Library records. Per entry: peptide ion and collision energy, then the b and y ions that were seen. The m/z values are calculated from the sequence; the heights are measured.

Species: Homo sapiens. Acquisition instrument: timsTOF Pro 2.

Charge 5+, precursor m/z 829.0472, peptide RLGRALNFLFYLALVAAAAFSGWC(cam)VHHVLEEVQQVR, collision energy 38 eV
521.319 643 b9++
530.305 135 y4+
594.854 533 b10++
618.838 276 y10++
629.373 74 y5+
676.385 264 b11++
687.368 282 y11++
732.927 257 b12++
736.902 135 y12++
768.446 839 b13++
824.988 999 b14++
874.522 355 b15++
887.458 135 y7+
910.041 74 b16++
938.468 264 y15++
945.559 300 b17++
981.078 123 b18++
981.984 405 y16++
1000.542 141 y8+
1016.596 257 b19++
1055.518 484 y17++
1091.036 215 y18++
1099.611 251 y9+
1126.555 313 y19++
1162.074 153 y20++
1188.700 147 b10+
1197.592 343 y21++
1236.670 300 y10+
1247.126 135 y22++
1373.728 190 y11+

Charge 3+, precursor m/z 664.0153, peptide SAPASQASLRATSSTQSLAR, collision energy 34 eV
256.129 358 b3+
327.166 42 b4+
414.198 154 b5+
446.272 362 y4+
542.257 133 b6+
574.331 96 y5+
589.318 187 y11++
645.860 133 y12++
658.334 142 b14++
675.378 337 y6+
689.376 508 y13++
724.894 241 y14++
762.410 171 y7+
788.924 354 y15++
832.440 458 y16++
849.442 46 y8+
867.958 999 y17++
872.945 187 b18++
916.485 554 y18++
950.490 191 y9+
1021.527 42 y10+
1141.596 87 b12+

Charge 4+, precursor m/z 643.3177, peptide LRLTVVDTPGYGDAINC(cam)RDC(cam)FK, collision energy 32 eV
270.192 243 b2+
294.181 400 y2+
449.771 200 b8++
454.212 113 y3+
484.324 434 b4+
500.210 104 y7++
556.752 365 y8++
569.239 356 y4+
583.393 339 b5+
592.271 252 y9++
649.784 374 y10++
678.295 321 y11++
682.461 182 b6+
725.340 243 y5+
759.827 573 y12++
788.338 426 y13++
797.488 999 b7+
836.864 182 y14++
885.371 235 y6+
898.536 209 b8+
999.414 591 y7+
1052.610 87 b10+
1112.498 87 y8+
1183.535 104 y9+
1298.562 96 y10+
1355.583 209 y11+

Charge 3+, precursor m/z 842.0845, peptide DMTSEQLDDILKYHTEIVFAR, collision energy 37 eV
247.075 290 b2+
348.122 387 b3+
393.224 174 y3+
435.154 174 b4+
486.767 354 y8++
492.293 71 y4+
568.298 361 y9++
605.377 277 y5+
632.346 303 y10++
688.888 187 y11++
692.256 71 b6+
734.420 148 y6+
745.430 97 y12++
802.943 161 y13++
805.340 161 b7+
835.467 77 y7+
845.393 77 b14++
860.457 316 y14++
895.917 97 b15++
916.999 219 y15++
972.526 174 y8+
981.028 554 y16++
1045.549 193 y17++
1089.066 412 y18++
1135.589 161 y9+
1139.589 999 y19++
1175.567 361 b20++
1261.562 64 b11+
1263.684 329 y10+
1552.720 148 b13+

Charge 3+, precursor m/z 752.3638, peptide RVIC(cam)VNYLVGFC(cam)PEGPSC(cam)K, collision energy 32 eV
371.705 618 b6++
387.676 342 y7++
453.237 999 b7++
509.779 289 b8++
529.292 473 b4+
548.250 145 y5+
559.313 315 b9++
661.358 302 b11++
677.292 289 y6+
742.403 434 b6+
774.345 592 y7+
905.466 145 b7+
931.458 145 b16++
934.376 302 y8+
1018.550 171 b8+
1081.444 447 y9+
1117.619 145 b9+
1138.466 315 y10+
1237.534 158 y11+